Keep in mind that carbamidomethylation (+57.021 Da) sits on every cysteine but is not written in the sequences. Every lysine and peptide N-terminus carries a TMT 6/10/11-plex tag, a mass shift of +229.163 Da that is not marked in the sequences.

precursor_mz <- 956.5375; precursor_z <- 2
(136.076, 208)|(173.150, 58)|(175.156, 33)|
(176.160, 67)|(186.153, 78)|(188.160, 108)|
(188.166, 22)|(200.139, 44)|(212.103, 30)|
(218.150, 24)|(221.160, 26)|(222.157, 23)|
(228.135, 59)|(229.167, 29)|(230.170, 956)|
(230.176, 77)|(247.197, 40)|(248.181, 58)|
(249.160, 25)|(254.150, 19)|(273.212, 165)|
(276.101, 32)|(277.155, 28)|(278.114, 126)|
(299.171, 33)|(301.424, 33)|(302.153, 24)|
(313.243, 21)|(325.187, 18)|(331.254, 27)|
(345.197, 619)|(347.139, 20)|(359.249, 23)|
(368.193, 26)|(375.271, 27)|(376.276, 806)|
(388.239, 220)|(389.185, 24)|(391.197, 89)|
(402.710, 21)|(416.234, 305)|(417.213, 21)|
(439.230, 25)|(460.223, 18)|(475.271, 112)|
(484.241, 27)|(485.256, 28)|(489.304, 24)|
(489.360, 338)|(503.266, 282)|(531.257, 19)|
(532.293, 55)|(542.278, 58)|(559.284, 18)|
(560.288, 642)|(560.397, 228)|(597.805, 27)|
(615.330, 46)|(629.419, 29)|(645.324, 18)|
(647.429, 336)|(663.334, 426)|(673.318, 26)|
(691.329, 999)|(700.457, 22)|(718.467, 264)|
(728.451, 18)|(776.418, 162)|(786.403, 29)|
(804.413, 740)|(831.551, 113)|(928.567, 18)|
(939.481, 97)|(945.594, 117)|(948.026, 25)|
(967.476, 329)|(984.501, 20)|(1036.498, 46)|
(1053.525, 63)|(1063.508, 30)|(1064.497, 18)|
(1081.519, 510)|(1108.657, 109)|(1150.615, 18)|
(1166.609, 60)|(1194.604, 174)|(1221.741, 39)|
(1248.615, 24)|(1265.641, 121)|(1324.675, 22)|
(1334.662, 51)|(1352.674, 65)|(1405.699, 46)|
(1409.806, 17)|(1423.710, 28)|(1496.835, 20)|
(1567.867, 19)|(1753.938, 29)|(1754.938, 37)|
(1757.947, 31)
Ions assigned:
376.276 y1
489.360 y2
560.397 y3
647.429 y4
718.467 y5
831.551 y6
945.594 y7
1108.657 y8
1221.741 y9
1409.806 y11
1496.835 y12
1567.867 y13
345.197 b1
416.234 b2
503.266 b3
560.288 b4
691.329 b5
804.413 b6
967.476 b7
1081.519 b8
1194.604 b9
1265.641 b10
1352.674 b11
1423.710 b12
359.249 y1-NH3
629.419 y4-H2O
700.457 y5-H2O
928.567 y7-NH3
485.256 b3-H2O
542.278 b4-H2O
673.318 b5-H2O
786.403 b6-H2O
1063.508 b8-H2O
1064.497 b8-NH3
1248.615 b10-NH3
1334.662 b11-H2O
1405.699 b12-H2O
388.239 a2
475.271 a3
532.293 a4
663.334 a5
776.418 a6
939.481 a7
1053.525 a8
1166.609 a9
1324.675 a11
948.026 parent-NH3++
200.139 int NL-CO
228.135 int NL
249.160 int LY-CO
276.101 int SGM
277.155 int LY
278.114 int YN
299.171 int NLA
302.153 int GML
347.139 int ASGM
389.185 int SGML
391.197 int LYN
136.076 imm Y
230.170 intact tag
Leading candidate: DASGMLYNLASAIK - almost certain
Monoisotopic mass: 1911.0541 Da
Organism: Mus musculus
Precursor neutral mass: 1911.060 Da
Order taken from the database: none

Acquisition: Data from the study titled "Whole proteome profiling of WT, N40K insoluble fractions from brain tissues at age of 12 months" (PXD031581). Material from Mus musculus was analysed. The sample: run type: fraction series; material: hippocampus; time: 12 months of age; extract: RIPA-insoluble fraction (8 M urea, 2% SDS); tmt mix: wild type and N40K transgenic; fraction: 33. The peptides come from proteins digested with trypsin. Run on Q Exactive HF, fragmented with HCD.